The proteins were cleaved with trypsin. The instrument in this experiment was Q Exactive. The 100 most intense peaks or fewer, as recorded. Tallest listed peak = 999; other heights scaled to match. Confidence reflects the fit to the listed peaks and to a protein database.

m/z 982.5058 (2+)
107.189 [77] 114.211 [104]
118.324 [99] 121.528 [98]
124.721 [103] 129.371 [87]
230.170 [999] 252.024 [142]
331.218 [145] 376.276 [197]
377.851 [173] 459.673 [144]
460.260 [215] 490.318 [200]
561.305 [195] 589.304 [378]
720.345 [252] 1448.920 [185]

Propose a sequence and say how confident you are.
1) (+229.16)-TEEMPNDSVLENK(+229.16) 0.99

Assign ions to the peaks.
{"230.170": "whole tag", "331.218": "b1", "376.276": "y1", "460.260": "b2", "490.318": "y2", "561.305": "a3", "589.304": "b3", "720.345": "b4"}

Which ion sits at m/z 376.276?
What appears at m/z 376.276 is y1, namely the last residue (K), charge 1+.